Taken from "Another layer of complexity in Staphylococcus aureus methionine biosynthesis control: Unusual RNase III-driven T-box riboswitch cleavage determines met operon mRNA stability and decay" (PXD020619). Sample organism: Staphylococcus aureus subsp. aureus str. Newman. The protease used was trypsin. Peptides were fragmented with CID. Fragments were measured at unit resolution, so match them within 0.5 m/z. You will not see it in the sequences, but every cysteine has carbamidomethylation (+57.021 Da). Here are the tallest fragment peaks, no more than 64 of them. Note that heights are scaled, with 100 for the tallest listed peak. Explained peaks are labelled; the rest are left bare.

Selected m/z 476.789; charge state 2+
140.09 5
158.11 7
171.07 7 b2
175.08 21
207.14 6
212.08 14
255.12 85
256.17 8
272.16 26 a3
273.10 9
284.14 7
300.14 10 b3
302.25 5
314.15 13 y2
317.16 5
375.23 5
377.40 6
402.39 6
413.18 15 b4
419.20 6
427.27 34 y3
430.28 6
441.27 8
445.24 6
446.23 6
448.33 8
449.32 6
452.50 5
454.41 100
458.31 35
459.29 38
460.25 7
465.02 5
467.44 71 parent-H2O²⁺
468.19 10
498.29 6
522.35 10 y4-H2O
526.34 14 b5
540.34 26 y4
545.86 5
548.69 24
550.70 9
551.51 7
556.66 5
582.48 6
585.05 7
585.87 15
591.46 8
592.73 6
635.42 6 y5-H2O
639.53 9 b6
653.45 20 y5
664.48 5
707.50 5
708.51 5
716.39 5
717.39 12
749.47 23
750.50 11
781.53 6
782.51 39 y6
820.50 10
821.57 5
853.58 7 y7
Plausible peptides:
#1 VAELLLER[Label:13C(6)15N(4)], secure, 99%
Mods: a heavy SILAC label on R8 | Formula: C36[13C]6H75N7[15N]4O13 | Theoretical neutral mass: 951.5629 Da | Bond coverage: 6 of 7 | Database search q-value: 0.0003